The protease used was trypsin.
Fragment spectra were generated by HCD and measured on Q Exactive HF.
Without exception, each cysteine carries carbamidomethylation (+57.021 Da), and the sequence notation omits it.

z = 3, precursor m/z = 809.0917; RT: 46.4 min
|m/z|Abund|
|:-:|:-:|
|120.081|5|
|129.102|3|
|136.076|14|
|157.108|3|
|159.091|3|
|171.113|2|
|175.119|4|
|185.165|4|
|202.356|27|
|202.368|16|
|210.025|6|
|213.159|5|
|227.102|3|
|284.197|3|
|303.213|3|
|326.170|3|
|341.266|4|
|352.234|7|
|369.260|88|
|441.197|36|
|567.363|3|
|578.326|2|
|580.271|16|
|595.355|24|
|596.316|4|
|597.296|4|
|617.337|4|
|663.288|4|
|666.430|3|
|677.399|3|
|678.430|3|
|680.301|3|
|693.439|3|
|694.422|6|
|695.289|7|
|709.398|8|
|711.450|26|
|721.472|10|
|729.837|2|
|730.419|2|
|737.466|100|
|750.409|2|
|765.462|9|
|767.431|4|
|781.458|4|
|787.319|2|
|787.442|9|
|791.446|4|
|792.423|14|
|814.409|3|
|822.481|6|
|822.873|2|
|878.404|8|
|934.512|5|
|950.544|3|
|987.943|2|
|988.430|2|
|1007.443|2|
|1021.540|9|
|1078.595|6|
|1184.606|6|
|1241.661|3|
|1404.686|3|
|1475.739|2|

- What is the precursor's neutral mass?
  Take the m/z, subtract 1.00728, multiply what remains by 3, and you get 2424.253 Da.

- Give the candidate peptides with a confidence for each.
    LRNPDLIQAGYYSFGLANEKR [almost certain]

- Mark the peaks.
  136.076 is imm Y, 1021.540 is y9, 787.442 is y7, 709.398 is b6, 822.481 is b7, 1184.606 is y10, 1078.595 is b10, 934.512 is y8, 120.081 is imm F, 617.337 is y5, 596.316 is b5, 175.119 is y1, 950.544 is b8, 303.213 is y2, 1404.686 is y12, 1241.661 is b11, 157.108 is y1-H2O, 1475.739 is y13, 730.419 is y6

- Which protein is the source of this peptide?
  NACHT, LRR and PYD domains-containing protein 2 (NLRP2, Q9NX02), residues 545 to 565.

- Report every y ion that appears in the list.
  y1, y2, y5, y6, y7, y8, y9, y10, y12 and y13.

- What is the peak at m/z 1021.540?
  The identity of the m/z 1021.540 peak is y9: the last 9 residues (SFGLANEKR), charge 1+.

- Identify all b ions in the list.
  b5, b6, b7, b8, b10 and b11.